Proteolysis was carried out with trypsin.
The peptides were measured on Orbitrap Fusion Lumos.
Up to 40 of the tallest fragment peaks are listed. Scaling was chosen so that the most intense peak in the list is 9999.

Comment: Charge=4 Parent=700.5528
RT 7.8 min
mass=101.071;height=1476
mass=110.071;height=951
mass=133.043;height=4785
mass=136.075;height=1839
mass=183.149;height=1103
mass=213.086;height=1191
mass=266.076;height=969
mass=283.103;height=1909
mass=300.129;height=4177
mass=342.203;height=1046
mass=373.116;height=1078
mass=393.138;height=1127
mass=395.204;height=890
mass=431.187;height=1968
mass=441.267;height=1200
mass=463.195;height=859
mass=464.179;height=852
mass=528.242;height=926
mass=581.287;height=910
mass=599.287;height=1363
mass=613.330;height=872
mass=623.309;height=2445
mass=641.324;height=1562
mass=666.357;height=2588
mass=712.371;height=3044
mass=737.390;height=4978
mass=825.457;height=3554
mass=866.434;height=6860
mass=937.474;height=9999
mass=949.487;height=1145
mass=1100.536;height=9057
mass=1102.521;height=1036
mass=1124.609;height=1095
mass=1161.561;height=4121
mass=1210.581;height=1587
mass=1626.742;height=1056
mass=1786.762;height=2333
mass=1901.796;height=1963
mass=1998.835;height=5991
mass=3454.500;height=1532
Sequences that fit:
1. QTSGGPIC[Carbamidomethyl]PDC[Carbamidomethyl]GC[Carbamidomethyl]TFPDHQALESHK 0.90
Mods: carbamidomethylation on C8, carbamidomethylation on C11 and carbamidomethylation on C13; Theoretical neutral mass: 2798.1847 Da; Error: -0.9 ppm; Observed mass: 2798.182 Da; Order not shown by the fragments: Q1-G5, G12-F15, P16-D17, H18-A20, L21-K25
Peak labels: 101.071: a1, 110.071: immonium H, 133.043: immonium C(cam), 213.086: b2-NH3, 373.116: int C[Carbamidomethyl]PD, 431.187: b5, 528.242: b6, 581.287: y10 2+, 613.330: y5, 623.309: b7-H2O, 641.324: b7, 666.357: y6-H2O, 949.487: y8, 1161.561: y10, 1626.742: y14, 1786.762: y15, 1901.796: y16, 1998.835: y17